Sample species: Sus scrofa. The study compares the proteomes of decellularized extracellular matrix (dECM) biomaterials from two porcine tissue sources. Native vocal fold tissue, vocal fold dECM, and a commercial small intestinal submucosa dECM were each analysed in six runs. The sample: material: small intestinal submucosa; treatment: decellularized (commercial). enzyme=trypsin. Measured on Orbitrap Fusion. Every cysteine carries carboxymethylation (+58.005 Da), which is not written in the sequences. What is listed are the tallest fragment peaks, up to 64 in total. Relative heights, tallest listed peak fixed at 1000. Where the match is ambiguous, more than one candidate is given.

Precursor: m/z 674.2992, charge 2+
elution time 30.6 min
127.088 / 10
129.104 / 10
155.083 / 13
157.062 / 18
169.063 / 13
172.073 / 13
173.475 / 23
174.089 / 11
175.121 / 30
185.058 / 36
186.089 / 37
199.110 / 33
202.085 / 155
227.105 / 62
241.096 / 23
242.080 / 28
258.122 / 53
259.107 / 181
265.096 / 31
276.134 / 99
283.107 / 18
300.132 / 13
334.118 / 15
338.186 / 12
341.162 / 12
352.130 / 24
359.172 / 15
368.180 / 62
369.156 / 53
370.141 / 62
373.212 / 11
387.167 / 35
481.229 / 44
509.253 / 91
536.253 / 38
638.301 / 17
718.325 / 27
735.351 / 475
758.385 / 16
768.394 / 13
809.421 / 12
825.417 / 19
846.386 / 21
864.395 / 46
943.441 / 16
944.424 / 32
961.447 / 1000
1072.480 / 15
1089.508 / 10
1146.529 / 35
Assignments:
961.447: y8
735.351: y6
259.107: b3
202.085: b2
509.253: y4
370.141: b4-NH3
368.180: y6++
227.105: int(PE)
369.156: b4-H2O
864.395: y7
481.229: y8++
536.253: y9-H2O++
186.089: int(GQ)
185.058: b2-NH3
387.167: b4
1146.529: y10
199.110: int(PE-CO)
944.424: y8-NH3
175.121: y1
242.080: b3-NH3
718.325: y6-NH3
241.096: b3-H2O
846.386: y7-H2O
638.301: y5
943.441: y8-H2O
359.172: y6-H2O++
1072.480: y9-NH3
300.132: int(NGQ)
172.073: int(NG)
338.186: y2
174.089: a2
1089.508: y9
Peptide: SNGQPEPEGNYR (99%)
PTMs: none
Molecular formula: C55H82N18O22
Monoisotopic mass: 1346.5851 Da
Precursor mass error: -0.9 ppm
Cleavages seen: 9 of 11
Order not shown by the fragments: S1-N2, G9-N10